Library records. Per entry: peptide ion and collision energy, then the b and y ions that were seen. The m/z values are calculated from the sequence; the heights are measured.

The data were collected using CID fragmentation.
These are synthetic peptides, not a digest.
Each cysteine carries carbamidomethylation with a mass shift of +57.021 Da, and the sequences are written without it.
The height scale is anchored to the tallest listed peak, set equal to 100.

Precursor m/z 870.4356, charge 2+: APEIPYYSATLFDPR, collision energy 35
272.172[8] (y2);298.140[6] (b3);387.199[2] (y3);411.224[12] (b4);534.267[3] (y4);
647.351[3] (y5);665.327[8] (y11++);671.340[2] (b6);721.869[4] (y12++);748.399[4] (y6);
819.436[4] (y7);834.403[8] (b7);906.468[9] (y8);921.435[1] (b8);992.472[2] (b9);
1069.531[6] (y9);1093.520[1] (b10);1206.604[2] (b11);1232.595[3] (y10);1329.647[100] (y11);
1353.672[3] (b12);1442.731[2] (y12);1468.699[14] (b13)

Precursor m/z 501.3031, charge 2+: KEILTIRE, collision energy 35
258.145[12] (b2);304.162[6] (y2);316.192[3] (y5++);349.726[2] (b6++);371.229[18] (b3);
372.734[2] (y6++);417.246[14] (y3);427.777[23] (b7++);437.256[22] (y7++);484.313[44] (b4);
518.293[46] (y4);585.361[5] (b5);631.377[66] (y5);698.445[6] (b6);744.461[100] (y6);
854.546[1] (b7);873.504[100] (y7)

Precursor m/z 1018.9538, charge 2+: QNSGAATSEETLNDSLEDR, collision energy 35
330.141[2] (b3);387.162[4] (b4);419.188[13] (y3);458.199[6] (b5);529.237[6] (b6);
532.273[11] (y4);596.278[6] (y10++);619.305[47] (y5);630.284[13] (b7);660.799[9] (y11++);
704.315[4] (y12++);717.316[19] (b8);734.332[43] (y6);754.839[23] (y13++);790.358[17] (y14++);
825.876[6] (y15++);846.359[15] (b9);848.374[100] (y7);854.387[13] (y16++);897.903[23] (y17++);
954.924[49] (y18++);961.458[70] (y8);975.401[57] (b10);1062.506[96] (y9);1076.449[11] (b11);
1189.533[15] (b12);1191.549[60] (y10);1303.576[6] (b13);1320.591[60] (y11);1407.623[98] (y12);
1418.603[13] (b14);1505.635[6] (b15);1508.671[77] (y13);1579.708[43] (y14);1618.719[4] (b16);
1707.767[13] (y16);1794.799[6] (y17);1862.789[2] (b18)

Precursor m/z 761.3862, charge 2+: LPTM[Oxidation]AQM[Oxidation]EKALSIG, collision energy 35
276.155[3] (y3);312.192[2] (b3);389.239[3] (y4);459.227[7] (b4);460.277[5] (y5);
530.264[11] (b5);531.752[5] (b9++);532.276[2] (y10++);567.270[20] (b10++);588.372[11] (y6);
605.794[8] (y11++);623.812[56] (b11++);656.318[3] (y12++);658.323[100] (b6);667.328[59] (b12++);
704.844[18] (y13++);717.414[15] (y7);723.870[59] (b13++);805.358[10] (b7);864.450[7] (y8);
934.401[23] (b8);992.508[3] (y9);1062.496[11] (b9);1063.545[10] (y10);1133.533[15] (b10);
1210.581[3] (y11);1246.617[23] (b11);1311.628[3] (y12);1333.649[7] (b12)

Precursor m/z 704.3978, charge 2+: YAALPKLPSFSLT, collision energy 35
233.150[1] (y2);235.108[10] (b2);306.145[22] (b3);419.229[26] (b4);495.287[4] (y9++);
516.282[2] (b5);544.811[2] (b10++);551.829[4] (y10++);554.282[3] (y5);587.348[2] (y11++);
588.327[18] (b11++);622.866[5] (y12++);644.377[42] (b6);651.335[17] (y6);757.461[19] (b7);
764.419[2] (y7);854.513[1] (b8);892.514[2] (y8);941.545[2] (b9);989.567[100] (y9);
1088.614[8] (b10);1102.651[5] (y10);1173.688[5] (y11);1175.646[11] (b11)

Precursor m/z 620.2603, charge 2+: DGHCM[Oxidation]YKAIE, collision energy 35
310.115[6] (b3);332.182[2] (y3);470.145[5] (b4);490.192[73] (b8++);534.236[45] (y8++);
546.734[100] (b9++);562.747[13] (y9++);623.340[4] (y5);770.375[5] (y6);780.244[16] (b6);
908.339[19] (b7);930.406[13] (y7);979.376[13] (b8);1092.460[6] (b9)

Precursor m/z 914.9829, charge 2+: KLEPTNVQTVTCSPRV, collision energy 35
371.240[19] (y3);458.272[10] (y4);460.237[1] (y8++);524.266[3] (y9++);569.329[2] (b5);
606.335[4] (b11++);618.303[14] (y5);681.346[1] (y12++);683.372[3] (b6);719.350[54] (y6);
729.867[23] (b13++);782.441[12] (b7);794.393[5] (y14++);818.419[16] (y7);850.935[7] (y15++);
856.443[14] (b15++);919.467[17] (y8);1011.547[4] (b9);1047.525[62] (y9);1110.615[14] (b10);
1146.594[20] (y10);1211.663[4] (b11);1260.636[13] (y11);1361.684[5] (y12);1371.694[5] (b12);
1458.726[100] (b13);1587.780[9] (y14);1700.864[4] (y15)

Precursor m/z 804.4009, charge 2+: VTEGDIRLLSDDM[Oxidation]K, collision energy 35
294.148[31] (y2);409.175[16] (y3);502.214[11] (b5);524.202[4] (y4);553.797[19] (y9++);
611.234[17] (y5);615.298[1] (b6);639.822[15] (y11++);657.830[3] (b12++);704.343[11] (y12++);
724.318[5] (y6);731.348[2] (b13++);754.867[8] (y13++);771.400[10] (b7);837.402[5] (y7);
884.484[6] (b8);993.503[6] (y8);997.568[34] (b9);1084.600[8] (b10);1106.587[27] (y9);
1199.627[54] (b11);1278.636[2] (y11);1314.654[100] (b12);1407.678[2] (y12);1461.689[6] (b13)

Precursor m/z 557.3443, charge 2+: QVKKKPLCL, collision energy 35
228.134[4] (b2);292.133[8] (y2);355.240[2] (b6++);356.229[1] (b3);443.781[6] (y7++);
484.324[3] (b4);491.797[100] (b8++);493.315[18] (y8++);502.269[22] (y4);612.419[4] (b5);
630.364[10] (y5);758.459[13] (y6);822.556[3] (b7);886.554[13] (y7)

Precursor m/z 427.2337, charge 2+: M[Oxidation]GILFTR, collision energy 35
175.119[5] (y1);205.064[13] (b2);276.167[11] (y2);318.148[65] (b3);423.235[10] (y3);
536.319[100] (y4);578.301[4] (b5);649.403[8] (y5);706.425[4] (y6)

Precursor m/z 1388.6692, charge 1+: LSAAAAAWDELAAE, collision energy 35
485.272[2] (b6);556.309[5] (b7);742.388[7] (b8);833.368[10] (y7);857.415[8] (b9);
904.405[5] (y8);975.442[3] (y9);986.458[26] (b10);1046.479[3] (y10);1099.542[64] (b11);
1117.516[2] (y11);1170.579[95] (b12);1188.553[3] (y12);1241.616[100] (b13)

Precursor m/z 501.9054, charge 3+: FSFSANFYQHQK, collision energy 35
235.108[33] (b2);275.171[2] (y2);412.230[2] (y3);482.735[6] (y7++);540.289[4] (y4);
561.770[23] (y9++);635.304[77] (y10++);678.820[69] (y11++);679.302[100] (b11++);703.352[6] (y5)